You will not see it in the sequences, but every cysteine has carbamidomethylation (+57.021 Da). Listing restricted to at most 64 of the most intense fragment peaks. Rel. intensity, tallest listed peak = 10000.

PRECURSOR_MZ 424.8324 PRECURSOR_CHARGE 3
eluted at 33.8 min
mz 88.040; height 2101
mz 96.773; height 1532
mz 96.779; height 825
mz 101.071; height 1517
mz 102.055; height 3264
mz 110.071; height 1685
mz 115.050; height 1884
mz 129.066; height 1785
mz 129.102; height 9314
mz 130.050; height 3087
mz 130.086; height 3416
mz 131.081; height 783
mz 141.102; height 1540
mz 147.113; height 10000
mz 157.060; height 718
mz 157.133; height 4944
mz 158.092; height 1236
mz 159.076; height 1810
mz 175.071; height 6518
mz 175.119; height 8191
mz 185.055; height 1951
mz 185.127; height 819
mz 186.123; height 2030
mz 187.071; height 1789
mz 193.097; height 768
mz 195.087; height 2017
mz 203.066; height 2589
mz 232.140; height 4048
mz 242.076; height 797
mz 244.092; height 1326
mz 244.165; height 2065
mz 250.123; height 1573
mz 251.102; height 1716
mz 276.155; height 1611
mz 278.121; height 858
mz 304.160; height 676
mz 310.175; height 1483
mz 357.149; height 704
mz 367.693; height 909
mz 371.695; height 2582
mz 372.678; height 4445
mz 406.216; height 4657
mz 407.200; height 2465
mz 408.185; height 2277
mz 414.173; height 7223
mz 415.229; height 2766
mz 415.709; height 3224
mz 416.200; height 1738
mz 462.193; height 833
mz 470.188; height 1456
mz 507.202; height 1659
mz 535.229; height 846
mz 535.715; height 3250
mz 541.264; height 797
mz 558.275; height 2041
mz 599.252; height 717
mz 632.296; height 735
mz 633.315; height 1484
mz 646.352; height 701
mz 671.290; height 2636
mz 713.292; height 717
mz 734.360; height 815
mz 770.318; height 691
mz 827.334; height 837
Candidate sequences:
1. DSGGEGGGGHDDGR (99%)
PTMs: none
Elemental formula: C46H69N19O24
Mass error: -0.7 ppm
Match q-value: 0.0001
Stretches of unproven order: D1-S2, G4-E5
Assignments:
88.040,a1+
102.055,Imm-E
110.071,Imm-H
158.092,y1-NH3+
175.071,a2+
175.119,y1+
185.055,b2-H2O+
203.066,b2+
232.140,y2+
242.076,b3-H2O+
244.092,internal GGE
357.149,y7++
414.173,y9++
462.193,y4+
470.188,y10-NH3++
507.202,y11++
535.715,y12++
599.252,y5+
713.292,y7+
770.318,y8+
827.334,y9+

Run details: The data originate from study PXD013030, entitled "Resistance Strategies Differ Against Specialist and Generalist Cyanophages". Sample conditions: organism: Synechococcus; treatment: cyanophage infection. Digestion protease: trypsin. The fragmentation method was HCD, and the measurements were made on Q Exactive.